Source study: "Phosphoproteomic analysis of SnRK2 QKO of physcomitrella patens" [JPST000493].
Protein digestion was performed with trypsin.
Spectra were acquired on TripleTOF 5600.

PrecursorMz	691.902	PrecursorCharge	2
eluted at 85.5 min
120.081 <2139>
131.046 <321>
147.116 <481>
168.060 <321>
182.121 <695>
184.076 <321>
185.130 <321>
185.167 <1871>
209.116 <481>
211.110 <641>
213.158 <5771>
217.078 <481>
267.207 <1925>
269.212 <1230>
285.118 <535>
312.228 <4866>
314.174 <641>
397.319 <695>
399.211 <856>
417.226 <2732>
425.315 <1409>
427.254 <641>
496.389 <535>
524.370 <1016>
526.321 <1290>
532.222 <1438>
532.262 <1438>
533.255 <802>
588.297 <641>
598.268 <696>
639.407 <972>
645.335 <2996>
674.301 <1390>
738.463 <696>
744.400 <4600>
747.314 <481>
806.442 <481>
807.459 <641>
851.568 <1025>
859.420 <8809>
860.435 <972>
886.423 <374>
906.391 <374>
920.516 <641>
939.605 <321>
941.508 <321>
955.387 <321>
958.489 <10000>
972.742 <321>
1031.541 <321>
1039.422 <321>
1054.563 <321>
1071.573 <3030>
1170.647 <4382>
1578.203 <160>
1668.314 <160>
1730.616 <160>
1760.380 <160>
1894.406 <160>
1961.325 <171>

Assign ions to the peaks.
y3 at 417.226; y5 at 645.335; y6 at 744.400; y7 at 859.420; y8 at 958.489; y9 at 1071.573; y10 at 1170.647; b2 at 213.158; b3 at 312.228; b4 at 425.315; b6 at 639.407; b7 at 738.463; b8 at 851.568; y3-H2O at 399.211; y9-NH3 at 1054.563; a2 at 185.167; a4 at 397.319; internal VIVD at 427.254

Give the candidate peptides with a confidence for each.
LVVIVDVIDQNR
Probability correct: 0.99

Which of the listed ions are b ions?
b2, b3, b4, b6, b7 and b8.

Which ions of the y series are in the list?
y3, y5, y6, y7, y8, y9 and y10.

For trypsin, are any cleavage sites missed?
None present.

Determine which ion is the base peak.
m/z 958.489 is due to y8, that is, the last 8 residues (VDVIDQNR), charge 1+.